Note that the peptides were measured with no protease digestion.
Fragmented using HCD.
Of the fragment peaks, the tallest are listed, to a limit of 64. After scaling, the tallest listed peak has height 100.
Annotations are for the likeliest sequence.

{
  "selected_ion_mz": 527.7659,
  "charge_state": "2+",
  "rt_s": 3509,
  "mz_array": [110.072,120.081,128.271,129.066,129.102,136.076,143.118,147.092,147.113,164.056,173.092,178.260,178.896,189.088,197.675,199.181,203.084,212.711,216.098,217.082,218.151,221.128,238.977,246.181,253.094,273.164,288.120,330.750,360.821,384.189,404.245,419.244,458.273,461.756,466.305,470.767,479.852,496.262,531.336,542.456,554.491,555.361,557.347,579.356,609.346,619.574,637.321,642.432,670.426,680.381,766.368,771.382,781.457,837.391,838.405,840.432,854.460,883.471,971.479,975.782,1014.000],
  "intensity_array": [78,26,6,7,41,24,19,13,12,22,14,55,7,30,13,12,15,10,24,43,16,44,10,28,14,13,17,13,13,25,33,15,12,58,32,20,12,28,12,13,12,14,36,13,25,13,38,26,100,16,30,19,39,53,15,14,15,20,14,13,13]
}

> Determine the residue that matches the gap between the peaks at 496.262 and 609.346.
That is a gap of 113.084, so it matches leucine or isoleucine (L/I) (residue mass 113.084).

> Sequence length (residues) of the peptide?
10 residues in total.

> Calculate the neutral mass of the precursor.
It comes to 1053.517 Da, via (m/z − 1.00728) × 2.

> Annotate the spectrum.
147.113	y1 +K
218.151	y2 +A
496.262	y4 +FM
609.346	y5 +L
680.381	y6 +A
288.120	b3 +EAS
837.391	b8
129.102	y1-18
173.092	a2
120.081	immonium F

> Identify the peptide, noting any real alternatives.
EASSALFMAK (confident)

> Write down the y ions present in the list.
y1, y2, y4, y5 and y6.